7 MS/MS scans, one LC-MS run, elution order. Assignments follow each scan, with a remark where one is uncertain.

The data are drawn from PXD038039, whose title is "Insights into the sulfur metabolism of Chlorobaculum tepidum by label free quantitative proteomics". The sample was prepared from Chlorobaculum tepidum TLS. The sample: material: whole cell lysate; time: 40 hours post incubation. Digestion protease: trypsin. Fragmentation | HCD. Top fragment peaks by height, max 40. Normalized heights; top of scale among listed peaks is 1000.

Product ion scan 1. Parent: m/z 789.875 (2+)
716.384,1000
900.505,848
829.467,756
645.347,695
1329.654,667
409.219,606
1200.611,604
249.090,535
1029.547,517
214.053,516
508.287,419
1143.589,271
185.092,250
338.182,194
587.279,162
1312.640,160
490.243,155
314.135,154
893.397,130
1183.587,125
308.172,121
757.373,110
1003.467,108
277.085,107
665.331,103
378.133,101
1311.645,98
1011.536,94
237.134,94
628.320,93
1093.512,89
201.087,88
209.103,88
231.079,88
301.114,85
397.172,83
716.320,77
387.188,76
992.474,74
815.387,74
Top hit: TM(+15.99)EGNEALAHVAYR selected as M+1
Confidence in the match: almost certain
Modifications: oxidation on M2 | Formula: C66H104N20O23S
Assignments: b2-CH4SO (185.09), internal-EA (201.09), internal-AH (209.10), b2-H2O (231.08), internal-HV (237.13), b2 (249.09), internal-M(+15.99)E (277.09), internal-EGN (301.11), internal-AHV (308.17), b3-CH4SO (314.14), y2 (338.18), b3 (378.13), y3 (409.22), y4 (508.29), y5-NH3 (628.32), y5 (645.35), y12²⁺ (665.33), y6 (716.38), precursor-CH4SO²⁺ (757.37), y7 (829.47), y8 (900.51), y9-H2O (1011.54), y9 (1029.55), y10 (1143.59), y11-NH3 (1183.59), y11 (1200.61), y12-H2O (1311.65), y12-H2O+i (1312.64), y12 (1329.65)

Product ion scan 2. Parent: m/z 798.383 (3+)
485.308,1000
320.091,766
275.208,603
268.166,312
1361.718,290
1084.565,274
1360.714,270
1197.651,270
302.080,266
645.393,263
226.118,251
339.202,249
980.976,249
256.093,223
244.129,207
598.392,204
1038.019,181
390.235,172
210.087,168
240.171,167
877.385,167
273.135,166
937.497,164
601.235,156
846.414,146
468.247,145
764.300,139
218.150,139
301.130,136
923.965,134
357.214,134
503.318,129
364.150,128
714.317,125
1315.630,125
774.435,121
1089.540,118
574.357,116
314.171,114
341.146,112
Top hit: DGM(+15.99)IDGQYHYLFYEAALDKK
Confidence in the match: highly likely
Modifications: oxidation on M3 | Formula: C109H157N25O34S
Assignments: internal-DK (244.13), b3-CH4SO (256.09), internal-YH-CO (273.14), y2 (275.21), internal-YH (301.13), b3-H2O (302.08), b3 (320.09), internal-LDK (357.21), internal-YEA (364.15), y3 (390.24), y4-H2O (485.31), y4 (503.32), y5 (574.36), y6 (645.39), y7 (774.44), y8 (937.50), y16²⁺ (980.98), y9 (1084.57), y10 (1197.65), y11 (1360.71), y11+i (1361.72)

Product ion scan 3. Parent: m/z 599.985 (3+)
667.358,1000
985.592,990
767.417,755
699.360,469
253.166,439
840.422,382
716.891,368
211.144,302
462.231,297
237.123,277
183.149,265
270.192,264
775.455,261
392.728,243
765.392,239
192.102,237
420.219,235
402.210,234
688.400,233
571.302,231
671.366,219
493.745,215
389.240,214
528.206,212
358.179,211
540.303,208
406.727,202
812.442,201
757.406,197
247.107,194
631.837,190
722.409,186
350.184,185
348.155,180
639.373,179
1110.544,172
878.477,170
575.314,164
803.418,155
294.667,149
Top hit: unknown

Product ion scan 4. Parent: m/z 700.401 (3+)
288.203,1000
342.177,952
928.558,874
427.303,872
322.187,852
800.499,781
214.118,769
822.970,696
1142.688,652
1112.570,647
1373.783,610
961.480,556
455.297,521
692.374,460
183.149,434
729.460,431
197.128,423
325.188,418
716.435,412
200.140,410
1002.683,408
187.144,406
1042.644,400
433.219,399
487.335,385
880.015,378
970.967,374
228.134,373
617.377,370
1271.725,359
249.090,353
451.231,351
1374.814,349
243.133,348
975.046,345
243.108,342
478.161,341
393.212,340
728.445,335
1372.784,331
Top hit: VNQIGTLTETLQAIELAKR selected as M+1
Confidence in the match: almost certain
Modifications: none | Formula: C91H160N26O30
Assignments: b2 (214.12), b3 (342.18), y4 (487.34), y6 (729.46), y7 (800.50), y8 (928.56), y10 (1142.69), y11 (1271.73), y12 (1372.78), y12+i (1373.78)

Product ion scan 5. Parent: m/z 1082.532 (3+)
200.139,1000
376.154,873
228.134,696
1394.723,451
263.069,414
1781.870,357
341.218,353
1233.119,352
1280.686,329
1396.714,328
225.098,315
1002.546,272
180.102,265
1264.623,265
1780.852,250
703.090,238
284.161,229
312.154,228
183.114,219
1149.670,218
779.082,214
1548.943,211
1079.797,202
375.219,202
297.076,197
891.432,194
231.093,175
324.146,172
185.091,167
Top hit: not identified

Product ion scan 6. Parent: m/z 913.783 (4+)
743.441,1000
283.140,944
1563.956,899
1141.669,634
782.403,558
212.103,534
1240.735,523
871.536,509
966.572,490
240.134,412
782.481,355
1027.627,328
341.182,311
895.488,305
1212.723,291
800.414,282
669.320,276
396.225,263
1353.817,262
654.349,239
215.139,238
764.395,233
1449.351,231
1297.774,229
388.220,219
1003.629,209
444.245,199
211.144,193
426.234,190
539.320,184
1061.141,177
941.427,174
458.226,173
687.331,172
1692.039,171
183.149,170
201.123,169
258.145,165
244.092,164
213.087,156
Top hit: VASTPNAIGFVGLGFVDKSVKPLIVNGVKPSIATVR selected as M+1
Confidence in the match: highly likely
Modifications: none | Formula: C168H280N44O46
Assignments: internal-PL-CO (183.15), internal-SI (201.12), internal-PL (211.14), internal-PN (212.10), b3-H2O (240.13), b3 (258.15), internal-PNA (283.14), b4-H2O (341.18), internal-PNAI (396.23), y7 (743.44), y15²⁺ (782.48), y8 (871.54), y28³⁺ (966.57), y19²⁺ (1003.63), y10 (1027.63), y20²⁺ (1061.14), y11 (1141.67), y23²⁺ (1212.72), y12 (1240.74), y25²⁺ (1297.77), y13 (1353.82), y28²⁺ (1449.35), y15 (1563.96), y16 (1692.04)

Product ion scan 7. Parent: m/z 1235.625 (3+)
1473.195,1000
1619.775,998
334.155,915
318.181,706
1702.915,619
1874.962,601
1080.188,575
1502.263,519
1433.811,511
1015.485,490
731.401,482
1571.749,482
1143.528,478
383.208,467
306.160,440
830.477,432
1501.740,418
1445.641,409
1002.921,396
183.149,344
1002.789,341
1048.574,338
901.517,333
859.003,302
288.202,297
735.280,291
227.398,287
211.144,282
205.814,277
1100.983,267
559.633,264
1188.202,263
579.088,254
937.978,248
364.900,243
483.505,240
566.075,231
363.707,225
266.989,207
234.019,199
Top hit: FWGTPLPVWVAEDFAIGDGPDSGKLFAVGSVAELR selected as M+1
Confidence in the match: highly likely
Modifications: none | Formula: C174H255N41O49
Assignments: y2 (288.20), a2 (306.16), internal-FAV (318.18), b2 (334.16), internal-PVW (383.21), y7 (731.40), y8 (830.48), y9 (901.52), y19²⁺ (937.98), y10 (1048.57), y14 (1433.81), y29²⁺ (1501.74), y17 (1702.92), y19 (1874.96)